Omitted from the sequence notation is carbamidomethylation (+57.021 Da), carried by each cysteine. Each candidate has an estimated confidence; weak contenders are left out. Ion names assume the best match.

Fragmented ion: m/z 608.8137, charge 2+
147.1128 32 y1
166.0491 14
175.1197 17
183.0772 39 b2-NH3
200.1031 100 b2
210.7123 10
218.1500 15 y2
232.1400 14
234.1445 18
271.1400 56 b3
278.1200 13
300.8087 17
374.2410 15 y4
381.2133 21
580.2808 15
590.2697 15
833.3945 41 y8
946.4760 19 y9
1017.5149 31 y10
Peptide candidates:
1. AQALTQDDGVAK [99%]
Mods: none
Error: +2.7 ppm
Explained intensity: 69%
Bonds covered: 6 of 11
Protein: Complement C3 (C3, P01026)
Protein positions: 396-407
Species: Rattus norvegicus
Precursor neutral mass: 1215.613 Da
Termini: one end was not made by the enzyme
Order not shown by the fragments: A1-Q2, T5-D8, G9-V10

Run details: Organism: Rattus norvegicus. Sample details: strain: Sprague-Dawley; material: liver; treatment: disulfiram; dose: 100 mg/kg body weight; medium: standard diet; time: 12 weeks. Peptides were produced with trypsin as the protease. The spectra come from Q Exactive, and fragmentation was by HCD.